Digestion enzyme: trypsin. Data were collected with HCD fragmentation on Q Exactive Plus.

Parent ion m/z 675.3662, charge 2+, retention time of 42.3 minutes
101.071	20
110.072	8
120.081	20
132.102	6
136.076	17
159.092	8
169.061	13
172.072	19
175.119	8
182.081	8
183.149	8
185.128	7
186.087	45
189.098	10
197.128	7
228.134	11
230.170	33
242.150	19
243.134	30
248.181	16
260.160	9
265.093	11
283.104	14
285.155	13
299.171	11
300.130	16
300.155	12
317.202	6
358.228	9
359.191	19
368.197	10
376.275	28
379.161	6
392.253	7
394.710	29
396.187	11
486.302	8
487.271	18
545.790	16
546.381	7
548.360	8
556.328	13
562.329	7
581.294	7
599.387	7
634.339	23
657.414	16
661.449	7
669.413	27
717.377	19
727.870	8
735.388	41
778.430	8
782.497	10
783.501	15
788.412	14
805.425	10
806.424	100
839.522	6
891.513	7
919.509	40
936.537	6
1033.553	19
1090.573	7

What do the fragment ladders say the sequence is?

The uncharged mass of the precursor at m/z 675.3662 (2+) is 1348.718 Da.

b-ion ladder, read starting at the N-terminus, from a single proton (1.007):
b1 358.228: +357.221 = Q with the terminal +229.16
b2 487.271: +129.043 = E
b3 634.339: +147.068 = F
b4 735.388: +101.049 = T
b5 806.424: +71.036 = A
b6 919.509: +113.085 = L/I
b7 1033.553: +114.044 = N
b8 1090.573: +57.020 = G
Interval from the last b ion to the full peptide (MH+ less H2O): 241.14 = possibly L/I + Q

These steps get as far as (tmt)-QEFTALNG(241.14 Da), leaving the gaps open. I and L are not distinguished.

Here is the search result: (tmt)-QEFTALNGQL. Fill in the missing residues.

241.14 Da is QL, whose residues add up to 241.143.
Total: 1348.719 Da calculated, 1348.718 Da from the precursor.

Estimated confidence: high
Interpreted peaks: [(101.071, "Q immonium"), (120.081, "F immonium"), (132.102, "y1"), (230.170, "tag ion"), (242.150, "y2-H2O"), (243.134, "y2-NH3"), (260.160, "y2"), (285.155, "int. LNG"), (299.171, "y3-H2O"), (300.130, "int. NGQ"), (300.155, "y3-NH3"), (358.228, "b1"), (487.271, "b2"), (634.339, "b3"), (717.377, "b4-H2O"), (735.388, "b4"), (778.430, "a5"), (788.412, "b5-H2O"), (806.424, "b5"), (891.513, "a6"), (919.509, "b6"), (1033.553, "b7"), (1090.573, "b8")]